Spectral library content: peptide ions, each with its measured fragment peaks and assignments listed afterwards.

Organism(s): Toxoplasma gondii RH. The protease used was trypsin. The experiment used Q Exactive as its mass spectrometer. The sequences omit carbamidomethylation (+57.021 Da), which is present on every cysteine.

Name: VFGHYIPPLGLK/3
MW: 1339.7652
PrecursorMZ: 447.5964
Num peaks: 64
99.0553 14
109.5915 10
110.0715 61 Imm-H
115.0213 9
117.0663 11
120.0811 100 Imm-F
129.1024 62 y1-H2O
130.0653 17
130.0868 43 y1-NH3
130.1230 13
132.0811 8
136.0760 83 Imm-Y
145.0612 8
147.1132 56 y1
159.0919 61
159.1133 11 y3++
160.0428 16
167.0929 12 internal GH-CO
170.0600 13
175.1189 18
178.0525 17
187.0874 17
195.0889 21 internal GH
200.1396 9
210.0255 13
219.1492 12 a2
226.1191 11
233.1652 8
234.0236 11
237.1201 10
258.1611 9
262.1403 51
268.1653 11 internal PLG
287.1763 10
317.2189 12 y3
322.1861 9
342.1567 27 internal FGH
353.2564 8
358.1490 16 internal GHY
375.2244 37
398.2522 13
413.2314 10 a4
420.7251 12
441.2225 11 b4
474.2939 26
477.2230 9
496.3160 16
505.2166 16 internal FGHY
527.3566 33 y5
569.2525 8
571.3364 8
583.3251 9
604.2886 11 b5
606.3996 7
611.3256 16
618.3035 8
624.4089 82 y6
654.3611 8
660.3687 10
676.4451 13
682.3594 24
720.4694 13 y7-NH3
724.3828 8
737.4916 9 y7
Match probability: 99%

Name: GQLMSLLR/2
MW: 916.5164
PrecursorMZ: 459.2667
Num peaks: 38
70.0653 23
72.0808 14
75.0554 58
84.0443 19 Imm-Q-NH3
84.0809 6
86.0965 100 Imm-L/I
89.0595 18
101.0711 5 Imm-Q
104.0528 6 Imm-M
110.0714 6
120.0809 22
129.0656 22
129.1022 18
133.0862 12
136.0755 13
141.0658 15
152.0340 17
158.0926 12 a2
169.0611 56 b2-NH3
175.1193 41 y1
186.0877 81 b2
189.0866 12
197.1281 5
199.1802 18
201.1233 7 internal SL
209.7448 13
217.0818 10
248.1648 6
254.1484 6
271.1763 10 a3
282.1428 5 b3-NH3
288.2038 10 y2
299.1720 13 b3
332.1607 5
401.2880 13 y3
488.3199 49 y4
619.3616 35 y5
732.4432 29 y6
Match probability: 99%

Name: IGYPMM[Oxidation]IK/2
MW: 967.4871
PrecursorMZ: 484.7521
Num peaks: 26
69.0702 5
70.0652 13 Imm-P
72.0808 7
84.0444 7
84.0808 21 Imm-K-NH3
86.0965 100 Imm-L/I
101.0711 3
110.0716 9
129.1024 20 y1-H2O
136.0760 90 Imm-Y
143.1181 6 a2
147.1129 6 y1
171.1129 9 b2
175.1190 5
209.8059 4
209.8294 2
260.1970 2 y2
297.1926 5
305.7809 3
312.1378 6
343.2350 3 y3-CH4SO
376.1369 15 internal PMM[Oxidation]
407.2319 5 y3
461.2769 3
571.3264 16 y5-CH4SO
635.3275 13 y5
Match probability: 95%
Not ruled out: IGYPM[Oxidation]MIK [5%]

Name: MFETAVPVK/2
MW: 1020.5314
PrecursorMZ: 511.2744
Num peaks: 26
72.0810 12 Imm-V
84.0446 4 Imm-E-H2O
84.0811 11 Imm-K-NH3
86.0967 13
104.0531 71 Imm-M
120.0811 48 Imm-F
129.1028 16 y1-H2O
130.0662 4
130.0868 13 y1-NH3
132.0812 10
136.0760 4
147.1128 30 y1
169.1334 17 internal VP-CO
197.1284 18 internal VP
206.1004 38
246.1825 5 y2
249.1251 5 internal FE-CO
251.1217 99 a2
277.1192 5 internal FE
279.1165 14 b2
284.1255 9 internal ETA-H2O
302.1344 11 internal ETA
343.2345 100 y3
614.3860 17 y6
725.4219 4 y7-H2O
743.4304 9 y7
Match probability: 99%

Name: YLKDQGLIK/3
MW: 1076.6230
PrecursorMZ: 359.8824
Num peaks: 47
84.0445 13 Imm-Q-NH3
84.0809 50 Imm-K-NH3
86.0965 70 Imm-L/I
91.0544 8
101.0708 1 Imm-Q
101.1079 1 Imm-K
102.0551 5
104.0529 1
110.0715 8
112.0870 1
115.0868 1
119.0493 13
120.0808 4
129.1024 66 y1-H2O
130.0866 18 y1-NH3
136.0760 100 Imm-Y
147.0444 10
147.1131 23 y1
158.0925 2
175.1193 10
226.1187 3
242.1866 4 y2-H2O
244.0933 1 internal DQ
244.1286 2 internal KD
249.1608 8 a2
260.1971 8 y2
274.1876 4
301.1154 7 internal DQG
335.1926 2
338.1835 1
357.2123 1 internal LKD
385.2181 3
386.2052 4
392.7317 3 y7-NH3++
401.2454 5 y7++
414.1975 5 internal DQGL
430.3034 4 y4
457.7849 1 y8++
525.2643 1
541.3357 5 y5-NH3
542.2960 3
558.3626 3 y5
638.3531 1
655.3717 1 y6-H2O
656.3507 2
673.3878 11 y6
801.4733 3
Match probability: 99%